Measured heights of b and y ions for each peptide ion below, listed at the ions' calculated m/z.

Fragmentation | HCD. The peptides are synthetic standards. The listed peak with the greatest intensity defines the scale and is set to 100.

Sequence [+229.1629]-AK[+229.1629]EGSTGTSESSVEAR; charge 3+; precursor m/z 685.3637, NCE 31
pic 175.119 / 21 y1; pic 246.156 / 73 y2; pic 301.207 / 5 b1; pic 329.736 / 5 b2++; pic 394.258 / 20 b3++; pic 422.768 / 4 b4++; pic 466.284 / 11 b5++; pic 516.808 / 16 b6++;
pic 545.319 / 11 b7++; pic 561.299 / 4 y5; pic 595.843 / 17 b8++; pic 639.359 / 10 b9++; pic 648.331 / 12 y6; pic 703.880 / 22 b10++; pic 747.396 / 11 b11++; pic 790.912 / 21 b12++;
pic 840.446 / 19 b13++; pic 864.406 / 12 y8; pic 877.442 / 8 y15++; pic 904.968 / 100 b14++; pic 940.486 / 16 b15++; pic 1022.475 / 10 y10; pic 1267.576 / 9 y13

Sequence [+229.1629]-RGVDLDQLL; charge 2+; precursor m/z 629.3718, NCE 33
pic 132.102 / 3 y1; pic 245.186 / 7 y2; pic 329.198 / 23 b4++; pic 373.245 / 2 y3; pic 385.740 / 2 b5++; pic 443.253 / 100 b6++; pic 507.283 / 75 b7++; pic 563.825 / 34 b8++;
pic 657.388 / 7 b4; pic 885.499 / 7 b6; pic 1013.558 / 9 b7

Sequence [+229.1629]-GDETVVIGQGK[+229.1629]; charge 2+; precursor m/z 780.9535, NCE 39
pic 287.192 / 12 b1; pic 376.276 / 27 y1; pic 402.219 / 70 b2; pic 433.297 / 53 y2; pic 531.261 / 42 b3; pic 561.356 / 21 y3; pic 618.377 / 100 y4; pic 632.309 / 81 b4;
pic 929.598 / 12 y7; pic 943.530 / 41 b7; pic 1000.551 / 11 b8; pic 1030.646 / 10 y8; pic 1128.610 / 9 b9; pic 1159.688 / 8 y9; pic 1185.631 / 4 b10; pic 1274.715 / 2 y10

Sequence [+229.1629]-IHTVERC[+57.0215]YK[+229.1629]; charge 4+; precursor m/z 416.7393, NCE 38
pic 240.660 / 36 b2++; pic 291.184 / 15 b3++; pic 343.254 / 100 b1; pic 375.873 / 10 b7+++; pic 376.276 / 82 y1; pic 428.239 / 20 y4++; pic 430.227 / 13 b8+++; pic 441.234 / 6 y8+++;
pic 480.313 / 30 b2; pic 492.760 / 50 y5++; pic 539.339 / 22 y2; pic 542.295 / 64 y6++; pic 581.361 / 5 b3; pic 592.818 / 56 y7++; pic 644.837 / 4 b8++; pic 699.370 / 18 y3

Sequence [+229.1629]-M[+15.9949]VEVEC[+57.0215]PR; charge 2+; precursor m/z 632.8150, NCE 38
pic 175.119 / 43 y1; pic 272.172 / 65 y2; pic 377.206 / 28 b1; pic 432.202 / 100 y3; pic 476.274 / 10 b2; pic 561.245 / 17 y4; pic 605.317 / 30 b3; pic 660.313 / 58 y5;
pic 704.385 / 17 b4; pic 789.356 / 33 y6; pic 833.428 / 20 b5; pic 888.424 / 48 y7; pic 993.458 / 8 b6

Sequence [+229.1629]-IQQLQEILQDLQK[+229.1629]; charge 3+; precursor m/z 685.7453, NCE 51
pic 343.254 / 53 b1; pic 376.276 / 38 y1; pic 471.313 / 67 b2; pic 504.334 / 27 y2; pic 599.371 / 100 b3; pic 617.418 / 9 y3; pic 712.456 / 38 b4; pic 732.445 / 8 y4;
pic 840.514 / 26 b5; pic 969.557 / 17 b6